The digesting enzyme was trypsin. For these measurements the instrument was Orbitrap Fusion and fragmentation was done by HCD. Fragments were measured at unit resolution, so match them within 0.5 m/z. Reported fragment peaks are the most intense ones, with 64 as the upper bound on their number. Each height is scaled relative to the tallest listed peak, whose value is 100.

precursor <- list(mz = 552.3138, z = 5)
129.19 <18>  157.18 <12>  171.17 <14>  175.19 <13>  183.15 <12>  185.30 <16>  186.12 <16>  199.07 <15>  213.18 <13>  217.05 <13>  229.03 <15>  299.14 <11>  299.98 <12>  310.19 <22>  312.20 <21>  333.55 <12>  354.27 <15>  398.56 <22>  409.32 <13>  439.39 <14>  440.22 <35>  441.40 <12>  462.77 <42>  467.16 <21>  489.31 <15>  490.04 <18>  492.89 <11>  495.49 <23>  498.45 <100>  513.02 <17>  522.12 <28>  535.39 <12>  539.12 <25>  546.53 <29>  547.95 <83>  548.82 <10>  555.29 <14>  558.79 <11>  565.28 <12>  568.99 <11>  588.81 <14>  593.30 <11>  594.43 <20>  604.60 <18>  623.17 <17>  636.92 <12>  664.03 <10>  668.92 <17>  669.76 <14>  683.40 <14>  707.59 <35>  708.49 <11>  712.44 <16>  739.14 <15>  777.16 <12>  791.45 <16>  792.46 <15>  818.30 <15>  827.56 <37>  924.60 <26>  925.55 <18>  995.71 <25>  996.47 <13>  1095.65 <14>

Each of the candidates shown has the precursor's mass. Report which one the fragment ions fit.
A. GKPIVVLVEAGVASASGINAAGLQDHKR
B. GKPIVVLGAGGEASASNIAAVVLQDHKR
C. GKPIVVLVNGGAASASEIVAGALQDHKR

Option C. Totals of matched b and y ions: 16 for A, 13 for B and 22 for C.

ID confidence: near certain
Annotated peaks:
- y1, 175.19
- y3, 440.22
- y4, 555.29
- y5, 683.40
- y8, 924.60
- y8++, 462.77
- y9, 995.71
- y9++, 498.45
- y10++, 547.95
- y11++, 604.60
- y15++, 791.45
- b2, 186.12
- b5, 495.49
- b6, 594.43
- b7, 707.59
- y1-H2O, 157.18
- y3 isotope, 441.40
- b7 isotope, 708.49
- y8 isotope, 925.55